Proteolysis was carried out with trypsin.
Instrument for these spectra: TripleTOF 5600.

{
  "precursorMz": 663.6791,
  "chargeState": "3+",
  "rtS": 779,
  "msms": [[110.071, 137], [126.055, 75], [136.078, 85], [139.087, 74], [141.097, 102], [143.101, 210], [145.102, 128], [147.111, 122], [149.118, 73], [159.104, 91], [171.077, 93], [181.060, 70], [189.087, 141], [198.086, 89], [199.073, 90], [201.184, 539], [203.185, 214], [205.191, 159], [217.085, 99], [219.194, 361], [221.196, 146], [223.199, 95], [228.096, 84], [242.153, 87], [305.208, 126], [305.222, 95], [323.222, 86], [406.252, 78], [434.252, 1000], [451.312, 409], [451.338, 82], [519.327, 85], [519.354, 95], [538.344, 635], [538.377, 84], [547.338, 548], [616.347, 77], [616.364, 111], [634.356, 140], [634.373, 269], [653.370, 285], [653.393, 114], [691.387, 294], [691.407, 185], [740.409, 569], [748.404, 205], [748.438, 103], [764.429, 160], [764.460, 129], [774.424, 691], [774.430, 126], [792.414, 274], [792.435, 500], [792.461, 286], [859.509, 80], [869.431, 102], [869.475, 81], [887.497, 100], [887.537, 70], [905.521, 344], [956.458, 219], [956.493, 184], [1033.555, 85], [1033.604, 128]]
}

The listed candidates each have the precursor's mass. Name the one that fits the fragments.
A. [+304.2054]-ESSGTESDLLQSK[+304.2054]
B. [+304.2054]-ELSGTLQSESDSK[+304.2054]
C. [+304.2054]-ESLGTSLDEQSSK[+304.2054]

B

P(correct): 99%
Peak annotations:
  434.25 b1
  538.34 y2
  740.41 y4
  547.34 b2
  792.44 b5
  451.31 y1
  905.52 b6
  691.39 b4
  653.37 y3
  634.37 b3
  956.49 y6
  305.21 cleaved tag
  774.43 b5-18
  616.36 b3-18
  869.43 y5
  887.50 b6-18
  519.35 a2
  1033.56 b7
  406.25 a1